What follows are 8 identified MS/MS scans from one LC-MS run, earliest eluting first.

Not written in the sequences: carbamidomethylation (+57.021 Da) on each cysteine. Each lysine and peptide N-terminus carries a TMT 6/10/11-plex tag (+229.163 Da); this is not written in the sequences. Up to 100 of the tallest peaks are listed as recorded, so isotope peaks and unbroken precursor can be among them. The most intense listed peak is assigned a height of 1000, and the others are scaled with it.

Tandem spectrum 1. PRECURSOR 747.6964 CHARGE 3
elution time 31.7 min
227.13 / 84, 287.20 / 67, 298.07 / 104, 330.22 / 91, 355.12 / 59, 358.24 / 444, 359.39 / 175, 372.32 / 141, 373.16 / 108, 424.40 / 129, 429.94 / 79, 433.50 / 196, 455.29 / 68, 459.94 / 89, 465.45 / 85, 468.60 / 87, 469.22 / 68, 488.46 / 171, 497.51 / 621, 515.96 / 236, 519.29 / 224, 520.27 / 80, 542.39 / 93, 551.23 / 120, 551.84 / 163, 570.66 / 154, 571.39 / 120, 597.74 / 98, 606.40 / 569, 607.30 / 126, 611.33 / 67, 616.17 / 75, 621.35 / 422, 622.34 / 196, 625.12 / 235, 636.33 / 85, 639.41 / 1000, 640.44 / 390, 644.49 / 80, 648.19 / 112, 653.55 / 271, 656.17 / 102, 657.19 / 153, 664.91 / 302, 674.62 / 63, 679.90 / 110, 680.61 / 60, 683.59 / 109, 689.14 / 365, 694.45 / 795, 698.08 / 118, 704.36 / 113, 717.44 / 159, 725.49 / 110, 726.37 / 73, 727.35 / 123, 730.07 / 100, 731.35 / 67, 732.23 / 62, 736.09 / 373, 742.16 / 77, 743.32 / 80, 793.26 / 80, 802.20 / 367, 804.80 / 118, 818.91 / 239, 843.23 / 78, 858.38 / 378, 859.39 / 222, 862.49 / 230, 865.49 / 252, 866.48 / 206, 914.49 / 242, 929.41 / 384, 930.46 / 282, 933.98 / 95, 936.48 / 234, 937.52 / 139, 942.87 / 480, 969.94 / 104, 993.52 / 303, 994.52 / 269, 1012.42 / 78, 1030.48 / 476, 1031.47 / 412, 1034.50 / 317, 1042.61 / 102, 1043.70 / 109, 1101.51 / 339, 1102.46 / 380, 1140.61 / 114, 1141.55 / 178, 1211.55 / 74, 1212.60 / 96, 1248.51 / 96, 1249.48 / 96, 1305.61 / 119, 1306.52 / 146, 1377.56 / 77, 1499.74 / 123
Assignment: GAPPSPEAGFATADHSSQER
Probability correct: 99%
Modified residues: only the fixed ones
Theoretical neutral mass: 2240.0661 Da
Mass error: +0.6 ppm
Intensity explained: 51%
Source protein: Coordinator of PRMT5 and differentiation stimulator (COPRS, Q9NQ92)
Residues: 27-46
Organism: Homo sapiens
Assigned peaks: 639.41 is b5, 606.40 is b11^2 or y5, 942.87 is y18^2, 1030.48 is y9, 358.24 is b2, 621.35 is b5-18, 640.44 is b5 iso1, 929.41 is y8, 858.38 is y7, 802.20 is y15^2, 689.14 is y13^2, 1101.51 is y10, 993.52 is b9, 930.46 is y8 iso1, 653.55 is y12^2, 865.49 is b7, 515.96 is y9^2, 625.12 is y11^2, 936.48 is b8, 519.29 is y4, 859.39 is y7 iso1, 622.34 is b5-18 iso1, 657.19 is b12^2, 372.32 is y6^2, 937.52 is b8 iso1, 551.23 is y10^2, 1305.61 is y12, 1140.61 is b10, 683.59 is b13-18^2, 1248.51 is y11, 542.39 is y10-18^2, 330.22 is a2, 465.45 is y8^2, 743.32 is y6, 644.49 is y12-18^2, 520.27 is y4 iso1, 1012.42 is y9-18, 1211.55 is b11, 455.29 is b3, 287.20 is b1, 611.33 is a5

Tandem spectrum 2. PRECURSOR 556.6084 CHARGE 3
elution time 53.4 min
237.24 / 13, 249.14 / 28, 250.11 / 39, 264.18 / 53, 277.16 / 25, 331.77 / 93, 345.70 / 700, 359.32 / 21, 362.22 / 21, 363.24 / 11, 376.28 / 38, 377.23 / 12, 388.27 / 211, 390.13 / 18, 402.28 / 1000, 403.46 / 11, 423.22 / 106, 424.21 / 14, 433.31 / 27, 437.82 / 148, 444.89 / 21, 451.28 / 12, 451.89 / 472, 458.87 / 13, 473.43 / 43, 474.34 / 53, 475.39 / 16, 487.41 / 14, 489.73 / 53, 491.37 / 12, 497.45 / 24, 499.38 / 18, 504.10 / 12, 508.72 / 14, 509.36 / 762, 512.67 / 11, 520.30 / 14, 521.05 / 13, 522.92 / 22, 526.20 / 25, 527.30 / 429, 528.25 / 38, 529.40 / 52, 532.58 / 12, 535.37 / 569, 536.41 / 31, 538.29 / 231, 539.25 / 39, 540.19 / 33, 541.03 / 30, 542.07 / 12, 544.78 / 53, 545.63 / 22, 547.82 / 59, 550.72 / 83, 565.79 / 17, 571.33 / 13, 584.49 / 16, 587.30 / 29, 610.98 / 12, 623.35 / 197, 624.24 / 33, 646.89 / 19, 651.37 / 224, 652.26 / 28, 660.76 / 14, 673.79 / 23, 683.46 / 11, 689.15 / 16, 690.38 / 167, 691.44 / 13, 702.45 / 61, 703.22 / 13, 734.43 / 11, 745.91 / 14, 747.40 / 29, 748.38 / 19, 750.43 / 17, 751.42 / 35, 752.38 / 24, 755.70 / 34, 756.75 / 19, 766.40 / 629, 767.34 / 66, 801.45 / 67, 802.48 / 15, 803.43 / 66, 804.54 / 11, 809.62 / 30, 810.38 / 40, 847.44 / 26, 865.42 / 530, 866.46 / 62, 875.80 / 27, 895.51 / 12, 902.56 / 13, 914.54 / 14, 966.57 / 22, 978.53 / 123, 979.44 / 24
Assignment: CHYLVDLDTM[Oxidation]R
Probability correct: 99%
Modified residues: oxidation on M10
Theoretical neutral mass: 1666.8010 Da
Mass error: +1.4 ppm
Intensity explained: 70%
Source protein: Alpha-1,2-mannosyltransferase ALG9 (ALG9, Q9H6U8)
Residues: 533-543
Organism: Homo sapiens
Assigned peaks: 402.28 is b4^2, 509.36 is b6^2, 345.70 is b3^2, 766.40 is y6, 865.42 is y7, 451.89 is b5^2, 527.30 is b2, 538.29 is y4, 651.37 is y5, 623.35 is b8^2, 690.38 is b3, 978.53 is y8, 423.22 is y3, 550.72 is precursor-18^3, 767.34 is y6 iso1, 803.43 is b4, 866.46 is y7 iso1, 264.18 is b2^2, 539.25 is y4 iso1, 528.25 is b2 iso1, 747.40 is b10^2, 652.26 is y5 iso1, 433.31 is y7^2, 847.44 is y7-18, 979.44 is y8 iso1, 362.22 is a1, 424.21 is y3 iso1, 691.44 is b3 iso1, 804.54 is b4 iso1

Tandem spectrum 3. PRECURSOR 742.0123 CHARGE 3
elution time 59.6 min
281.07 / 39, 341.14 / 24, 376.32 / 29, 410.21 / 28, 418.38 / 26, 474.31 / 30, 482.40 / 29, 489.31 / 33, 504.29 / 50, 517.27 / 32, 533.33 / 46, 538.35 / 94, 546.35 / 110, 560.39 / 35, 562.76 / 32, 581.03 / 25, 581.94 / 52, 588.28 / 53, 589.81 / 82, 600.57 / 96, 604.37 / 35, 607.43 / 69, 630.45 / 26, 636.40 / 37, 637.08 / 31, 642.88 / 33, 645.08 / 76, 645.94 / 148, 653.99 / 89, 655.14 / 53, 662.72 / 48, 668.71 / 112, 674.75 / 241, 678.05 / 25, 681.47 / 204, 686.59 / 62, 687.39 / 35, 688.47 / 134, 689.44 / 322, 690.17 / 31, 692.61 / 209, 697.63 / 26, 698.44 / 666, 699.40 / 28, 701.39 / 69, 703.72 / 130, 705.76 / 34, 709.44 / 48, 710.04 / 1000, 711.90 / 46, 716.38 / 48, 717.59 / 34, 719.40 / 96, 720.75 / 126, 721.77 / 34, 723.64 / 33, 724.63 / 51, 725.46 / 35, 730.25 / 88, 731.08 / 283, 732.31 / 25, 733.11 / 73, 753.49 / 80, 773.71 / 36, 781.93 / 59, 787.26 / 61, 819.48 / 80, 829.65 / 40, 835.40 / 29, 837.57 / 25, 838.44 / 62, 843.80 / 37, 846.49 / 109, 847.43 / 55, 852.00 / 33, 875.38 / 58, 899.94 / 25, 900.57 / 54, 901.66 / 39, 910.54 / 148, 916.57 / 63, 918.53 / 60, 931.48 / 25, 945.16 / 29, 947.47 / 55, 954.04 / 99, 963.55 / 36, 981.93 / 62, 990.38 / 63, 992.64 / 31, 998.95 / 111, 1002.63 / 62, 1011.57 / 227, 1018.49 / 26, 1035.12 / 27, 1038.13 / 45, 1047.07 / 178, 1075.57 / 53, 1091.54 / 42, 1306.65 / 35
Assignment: MQAQM[Oxidation]QQSQAQGEQSDAL
Probability correct: 90%
Modified residues: oxidation on M5
Theoretical neutral mass: 2223.0099 Da
Mass error: +2.3 ppm
Intensity explained: 23%
Source protein: Septin-1 (SEPTIN1, Q8WYJ6)
Residues: 355-372
Organism: Homo sapiens
Assigned peaks: 689.44 is b10^2, 1011.57 is b16^2, 1047.07 is b17^2, 910.54 is b14^2, 688.47 is b4, 546.35 is b7^2, 846.49 is b13^2, 954.04 is b15^2, 719.40 is y7, 653.99 is b9^2, 589.81 is b8^2, 918.53 is y9, 533.33 is y5, 1091.54 is b7, 963.55 is b6, 560.39 is b3, 1306.65 is b9, 489.31 is b2, 835.40 is b5

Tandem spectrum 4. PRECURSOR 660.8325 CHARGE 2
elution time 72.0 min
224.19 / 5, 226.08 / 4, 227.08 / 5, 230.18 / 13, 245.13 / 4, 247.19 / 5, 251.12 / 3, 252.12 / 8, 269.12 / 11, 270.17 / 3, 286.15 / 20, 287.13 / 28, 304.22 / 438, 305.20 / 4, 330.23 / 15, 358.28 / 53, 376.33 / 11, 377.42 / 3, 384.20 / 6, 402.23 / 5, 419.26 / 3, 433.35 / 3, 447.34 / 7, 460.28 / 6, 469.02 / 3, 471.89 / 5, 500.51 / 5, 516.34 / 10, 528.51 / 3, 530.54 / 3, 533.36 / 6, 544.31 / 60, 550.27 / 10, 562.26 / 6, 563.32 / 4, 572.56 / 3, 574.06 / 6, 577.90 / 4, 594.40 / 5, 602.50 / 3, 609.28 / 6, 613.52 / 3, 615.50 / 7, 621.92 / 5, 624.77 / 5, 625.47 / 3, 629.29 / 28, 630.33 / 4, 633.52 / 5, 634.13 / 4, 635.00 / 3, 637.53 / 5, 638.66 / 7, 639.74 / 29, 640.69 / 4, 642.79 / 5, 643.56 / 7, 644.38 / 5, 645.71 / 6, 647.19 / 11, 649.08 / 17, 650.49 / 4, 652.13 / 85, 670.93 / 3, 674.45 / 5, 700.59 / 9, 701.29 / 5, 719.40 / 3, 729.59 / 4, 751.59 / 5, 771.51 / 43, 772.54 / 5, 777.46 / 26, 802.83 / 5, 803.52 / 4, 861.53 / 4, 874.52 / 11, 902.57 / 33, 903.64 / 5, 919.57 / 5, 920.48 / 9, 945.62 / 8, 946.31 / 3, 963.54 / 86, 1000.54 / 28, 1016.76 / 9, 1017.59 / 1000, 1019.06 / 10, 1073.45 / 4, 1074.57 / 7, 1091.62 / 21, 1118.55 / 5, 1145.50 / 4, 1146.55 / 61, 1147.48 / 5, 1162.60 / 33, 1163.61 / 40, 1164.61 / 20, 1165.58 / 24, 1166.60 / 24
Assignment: QWLNMDER
Probability correct: 99%
Modified residues: only the fixed ones
Theoretical neutral mass: 1319.6495 Da
Mass error: +0.7 ppm
Intensity explained: 75%
Source protein: Activating signal cointegrator 1 complex subunit 3 (ASCC3, Q8N3C0)
Residues: 1587-1594
Organism: Homo sapiens
Assigned peaks: 1017.59 is b6, 304.22 is y2, 963.54 is y7, 652.13 is precursor-18^2, 1146.55 is b7, 544.31 is b2, 358.28 is b1, 771.51 is b4, 902.57 is b5, 1000.54 is b6-17, 287.13 is y2-17, 777.46 is y6, 286.15 is y2-18, 1147.48 is b7 iso1, 772.54 is b4 iso1, 903.64 is b5 iso1

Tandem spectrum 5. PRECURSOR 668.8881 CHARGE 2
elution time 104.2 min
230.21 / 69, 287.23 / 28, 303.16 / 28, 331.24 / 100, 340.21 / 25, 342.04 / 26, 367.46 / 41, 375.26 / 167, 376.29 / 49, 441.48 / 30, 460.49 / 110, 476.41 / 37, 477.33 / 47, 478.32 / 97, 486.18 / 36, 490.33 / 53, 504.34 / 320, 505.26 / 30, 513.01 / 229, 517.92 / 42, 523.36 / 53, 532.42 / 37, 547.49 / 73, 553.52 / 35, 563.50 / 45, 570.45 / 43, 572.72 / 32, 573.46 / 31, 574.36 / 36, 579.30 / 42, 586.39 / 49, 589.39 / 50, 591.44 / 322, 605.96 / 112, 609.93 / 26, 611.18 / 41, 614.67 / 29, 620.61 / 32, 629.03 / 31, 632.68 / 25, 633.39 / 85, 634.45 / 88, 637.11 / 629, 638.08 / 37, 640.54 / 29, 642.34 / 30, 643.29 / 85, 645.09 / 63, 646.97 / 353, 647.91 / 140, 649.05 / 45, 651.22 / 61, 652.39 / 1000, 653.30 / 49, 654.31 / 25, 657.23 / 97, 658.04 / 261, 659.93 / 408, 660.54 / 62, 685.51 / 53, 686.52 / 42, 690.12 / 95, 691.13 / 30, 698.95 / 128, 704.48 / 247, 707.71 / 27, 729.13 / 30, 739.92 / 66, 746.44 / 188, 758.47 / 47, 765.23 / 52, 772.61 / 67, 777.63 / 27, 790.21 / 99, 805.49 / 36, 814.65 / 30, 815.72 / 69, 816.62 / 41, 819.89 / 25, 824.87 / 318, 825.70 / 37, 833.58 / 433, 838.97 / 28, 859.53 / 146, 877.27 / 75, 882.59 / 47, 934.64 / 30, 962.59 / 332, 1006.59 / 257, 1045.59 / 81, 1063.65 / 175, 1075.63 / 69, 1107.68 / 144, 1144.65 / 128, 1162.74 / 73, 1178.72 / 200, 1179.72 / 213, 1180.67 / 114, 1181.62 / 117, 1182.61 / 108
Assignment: TFIIEETVR
Probability correct: 99%
Modified residues: only the fixed ones
Theoretical neutral mass: 1335.7601 Da
Mass error: +1.2 ppm
Intensity explained: 35%
Source protein: Isoform 3 of Voltage-gated potassium channel subunit beta-2 (KCNAB2, Q13303-3)
Residues: 211-219
Organism: Homo sapiens
Assigned peaks: 833.58 is b5, 659.93 is precursor-18^2, 962.59 is b6, 591.44 is b3, 504.34 is y4, 1006.59 is y8, 704.48 is b4, 746.44 is y6, 1063.65 is b7, 375.26 is y3, 859.53 is y7, 1144.65 is b8-18, 331.24 is b1, 478.32 is b2, 633.39 is y5, 1045.59 is b7-18, 1162.74 is b8, 376.29 is y3 iso1, 563.50 is a3, 805.49 is a5, 573.46 is b3-18, 505.26 is y4 iso1

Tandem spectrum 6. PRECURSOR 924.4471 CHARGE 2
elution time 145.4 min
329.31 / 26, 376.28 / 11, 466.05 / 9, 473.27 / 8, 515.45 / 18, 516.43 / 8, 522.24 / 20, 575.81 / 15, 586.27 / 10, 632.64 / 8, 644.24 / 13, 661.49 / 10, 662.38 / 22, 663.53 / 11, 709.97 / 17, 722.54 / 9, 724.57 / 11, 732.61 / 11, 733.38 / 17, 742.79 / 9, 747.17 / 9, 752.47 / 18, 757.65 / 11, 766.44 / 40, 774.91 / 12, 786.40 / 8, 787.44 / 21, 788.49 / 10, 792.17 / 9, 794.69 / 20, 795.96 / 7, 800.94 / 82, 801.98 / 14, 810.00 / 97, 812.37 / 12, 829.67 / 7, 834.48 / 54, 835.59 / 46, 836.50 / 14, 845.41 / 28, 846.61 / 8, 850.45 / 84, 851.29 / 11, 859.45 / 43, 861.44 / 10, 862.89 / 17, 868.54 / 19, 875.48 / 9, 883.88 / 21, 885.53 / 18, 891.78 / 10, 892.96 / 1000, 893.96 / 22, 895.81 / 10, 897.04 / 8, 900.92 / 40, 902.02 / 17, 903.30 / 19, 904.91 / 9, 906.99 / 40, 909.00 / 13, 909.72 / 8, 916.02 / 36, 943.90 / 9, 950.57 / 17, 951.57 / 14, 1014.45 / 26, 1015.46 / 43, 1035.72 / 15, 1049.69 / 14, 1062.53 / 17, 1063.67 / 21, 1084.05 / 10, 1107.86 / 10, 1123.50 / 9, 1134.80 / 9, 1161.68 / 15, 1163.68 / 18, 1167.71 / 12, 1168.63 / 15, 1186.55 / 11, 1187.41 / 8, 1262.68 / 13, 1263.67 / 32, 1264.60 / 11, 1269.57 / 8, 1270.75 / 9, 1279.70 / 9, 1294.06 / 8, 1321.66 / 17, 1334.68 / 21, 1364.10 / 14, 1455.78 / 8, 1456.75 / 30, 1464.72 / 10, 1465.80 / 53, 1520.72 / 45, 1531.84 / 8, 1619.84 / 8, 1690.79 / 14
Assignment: VWFGDVEAETM[Oxidation]YR
Probability correct: 90%
Modified residues: oxidation on M11
Theoretical neutral mass: 1846.8763 Da
Mass error: +1.8 ppm
Intensity explained: 5%
Assigned peaks: 834.48 is b5, 1014.45 is y8, 329.31 is b1, 662.38 is b3, 663.53 is b3 iso1

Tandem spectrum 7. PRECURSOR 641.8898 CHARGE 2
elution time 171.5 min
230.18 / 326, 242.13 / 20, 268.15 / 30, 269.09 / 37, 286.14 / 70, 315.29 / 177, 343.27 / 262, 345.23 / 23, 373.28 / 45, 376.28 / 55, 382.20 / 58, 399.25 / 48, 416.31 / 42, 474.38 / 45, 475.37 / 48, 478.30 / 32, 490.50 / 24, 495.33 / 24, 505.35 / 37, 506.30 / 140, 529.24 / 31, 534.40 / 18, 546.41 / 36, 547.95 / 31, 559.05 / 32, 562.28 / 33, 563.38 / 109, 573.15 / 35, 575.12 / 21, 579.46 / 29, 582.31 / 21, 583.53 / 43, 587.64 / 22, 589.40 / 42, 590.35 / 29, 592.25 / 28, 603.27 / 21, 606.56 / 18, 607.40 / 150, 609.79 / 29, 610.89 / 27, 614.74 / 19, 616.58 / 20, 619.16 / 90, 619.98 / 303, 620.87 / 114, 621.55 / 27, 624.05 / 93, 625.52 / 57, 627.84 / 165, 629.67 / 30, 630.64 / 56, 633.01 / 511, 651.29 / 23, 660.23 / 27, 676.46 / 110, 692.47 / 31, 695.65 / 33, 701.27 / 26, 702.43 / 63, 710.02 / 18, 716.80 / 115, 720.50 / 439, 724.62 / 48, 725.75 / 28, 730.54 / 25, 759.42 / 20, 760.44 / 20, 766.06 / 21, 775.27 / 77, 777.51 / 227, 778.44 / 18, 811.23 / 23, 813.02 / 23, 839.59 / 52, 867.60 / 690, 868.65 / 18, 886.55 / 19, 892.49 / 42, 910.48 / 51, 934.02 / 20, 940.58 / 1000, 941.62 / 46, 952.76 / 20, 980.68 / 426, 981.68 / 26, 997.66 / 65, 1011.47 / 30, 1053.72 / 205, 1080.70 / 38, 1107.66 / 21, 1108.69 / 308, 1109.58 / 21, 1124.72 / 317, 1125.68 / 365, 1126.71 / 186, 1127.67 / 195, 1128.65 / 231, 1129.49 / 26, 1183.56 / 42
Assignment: IYTLFLQR
Probability correct: 99%
Modified residues: only the fixed ones
Theoretical neutral mass: 1281.7648 Da
Mass error: +0.2 ppm
Intensity explained: 52%
Source protein: Triacylglycerol hydrolase DDHD2 (DDHD2, O94830)
Residues: 330-337
Organism: Homo sapiens
Assigned peaks: 940.58 is y7, 867.60 is b5, 633.01 is precursor-18^2, 720.50 is b4, 980.68 is b6, 1108.69 is b7, 343.27 is b1, 777.51 is y6, 315.29 is a1, 607.40 is b3, 506.30 is b2, 676.46 is y5, 563.38 is y4, 702.43 is b4-18, 839.59 is a5, 399.25 is y3-17, 941.62 is y7 iso1, 416.31 is y3, 589.40 is b3-18, 1080.70 is a7, 478.30 is a2, 692.47 is a4, 579.46 is a3, 981.68 is b6 iso1, 1109.58 is b7 iso1, 760.44 is y6-17, 778.44 is y6 iso1, 868.65 is b5 iso1

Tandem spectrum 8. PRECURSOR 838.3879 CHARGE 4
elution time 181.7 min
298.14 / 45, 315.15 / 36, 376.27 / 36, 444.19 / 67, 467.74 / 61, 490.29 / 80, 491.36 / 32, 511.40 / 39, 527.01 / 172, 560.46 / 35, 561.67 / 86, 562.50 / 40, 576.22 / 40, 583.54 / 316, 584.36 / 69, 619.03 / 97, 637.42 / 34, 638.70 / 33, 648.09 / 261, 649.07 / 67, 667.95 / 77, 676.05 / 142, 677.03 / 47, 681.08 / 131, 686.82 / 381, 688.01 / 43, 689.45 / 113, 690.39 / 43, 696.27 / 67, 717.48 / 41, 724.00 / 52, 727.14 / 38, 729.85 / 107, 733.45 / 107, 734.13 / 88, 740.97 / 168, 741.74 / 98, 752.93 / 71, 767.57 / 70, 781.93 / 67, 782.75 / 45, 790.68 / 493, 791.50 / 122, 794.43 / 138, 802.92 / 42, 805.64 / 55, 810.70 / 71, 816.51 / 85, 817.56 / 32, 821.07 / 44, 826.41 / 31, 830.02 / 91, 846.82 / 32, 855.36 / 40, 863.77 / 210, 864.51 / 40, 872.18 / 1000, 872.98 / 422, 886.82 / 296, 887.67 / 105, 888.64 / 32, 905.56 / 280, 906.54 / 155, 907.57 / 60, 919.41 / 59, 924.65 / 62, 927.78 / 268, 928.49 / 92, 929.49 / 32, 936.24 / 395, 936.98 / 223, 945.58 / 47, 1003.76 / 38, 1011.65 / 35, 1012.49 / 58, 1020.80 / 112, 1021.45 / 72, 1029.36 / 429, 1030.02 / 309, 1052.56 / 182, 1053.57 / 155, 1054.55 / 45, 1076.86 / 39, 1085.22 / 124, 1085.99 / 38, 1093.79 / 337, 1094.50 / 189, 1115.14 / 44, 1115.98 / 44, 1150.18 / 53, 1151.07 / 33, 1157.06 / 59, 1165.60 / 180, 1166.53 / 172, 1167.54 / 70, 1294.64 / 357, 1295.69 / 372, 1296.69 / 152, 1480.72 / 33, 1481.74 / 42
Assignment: ADCISEFIEWQYNDNNTSHCFNK
Probability correct: 99%
Modified residues: only the fixed ones
Theoretical neutral mass: 3349.5174 Da
Mass error: +1.5 ppm
Intensity explained: 49%
Source protein: Protein mono-ADP-ribosyltransferase PARP14 (PARP14, Q460N5)
Residues: 1528-1550
Organism: Homo sapiens
Assigned peaks: 872.18 is y12^2, 790.68 is y11^2, 1029.36 is y14^2, 936.24 is y13^2, 1294.64 is b9, 1093.79 is y15^2, 583.54 is b8^2, 886.82 is b12^2, 905.56 is b6, 648.09 is b9^2, 1052.56 is b7, 1165.60 is b8 or b17^2, 527.01 is b7^2, 740.97 is b10^2, 1053.57 is b7 iso1, 906.54 is b6 iso1, 676.05 is y9^2, 689.45 is b4, 733.45 is y10^2, 619.03 is y8^2, 490.29 is y2, 1021.45 is y6, 1150.18 is y16^2, 1115.14 is b16^2, 690.39 is b4 iso1, 576.22 is b3, 376.27 is y1, 637.42 is y3, 1480.72 is b10, 491.36 is y2 iso1

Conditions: Derived from Homo sapiens. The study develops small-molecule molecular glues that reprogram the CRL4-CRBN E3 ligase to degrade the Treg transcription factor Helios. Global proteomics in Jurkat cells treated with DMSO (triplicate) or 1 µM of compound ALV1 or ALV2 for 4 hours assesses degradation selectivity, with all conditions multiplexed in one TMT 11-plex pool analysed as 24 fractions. Conditions of this sample: run type: fraction series; strain: Jurkat; material: cells; health: T-cell acute lymphoblastic leukemia cell line; time: 4 hours; tmt channels: vehicle (DMSO) x3, ALV1 1 µM, ALV2 1 µM; fraction: 10. Enzyme used for proteolysis: trypsin. Fragment spectra were generated by CID and measured on Orbitrap Fusion Lumos. MS2 resolution: low (0.5 m/z tolerance).